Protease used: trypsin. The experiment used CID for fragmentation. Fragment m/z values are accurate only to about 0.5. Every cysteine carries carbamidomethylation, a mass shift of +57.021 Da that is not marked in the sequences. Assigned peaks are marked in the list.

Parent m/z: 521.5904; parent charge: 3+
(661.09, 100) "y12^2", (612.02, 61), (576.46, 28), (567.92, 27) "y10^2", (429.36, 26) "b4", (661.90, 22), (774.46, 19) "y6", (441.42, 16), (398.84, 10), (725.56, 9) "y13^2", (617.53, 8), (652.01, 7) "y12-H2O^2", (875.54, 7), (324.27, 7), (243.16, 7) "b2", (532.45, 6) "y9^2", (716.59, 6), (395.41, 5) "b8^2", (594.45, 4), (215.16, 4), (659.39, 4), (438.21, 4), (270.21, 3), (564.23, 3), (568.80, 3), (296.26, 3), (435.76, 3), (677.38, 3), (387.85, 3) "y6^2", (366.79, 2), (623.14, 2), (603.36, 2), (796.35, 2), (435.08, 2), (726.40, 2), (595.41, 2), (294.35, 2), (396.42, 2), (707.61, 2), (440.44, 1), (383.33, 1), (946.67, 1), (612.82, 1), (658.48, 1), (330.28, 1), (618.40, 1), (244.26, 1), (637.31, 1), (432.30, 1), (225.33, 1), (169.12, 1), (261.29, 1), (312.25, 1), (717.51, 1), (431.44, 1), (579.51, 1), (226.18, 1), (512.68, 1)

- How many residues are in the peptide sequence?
  Number of residues: 14.

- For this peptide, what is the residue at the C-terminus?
  Arginine, symbol R.

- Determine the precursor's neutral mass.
  A neutral mass of 1561.749 Da follows from (m/z − 1.00728) × 3.

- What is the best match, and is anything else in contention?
  LESVAAMSQDEARR
Match probability: 0.99

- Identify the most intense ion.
  You are looking at y12^2 at m/z 661.09, which corresponds to the last 12 residues (SVAAMSQDEARR), charge 2+.

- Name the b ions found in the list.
  b2, b4 and b8.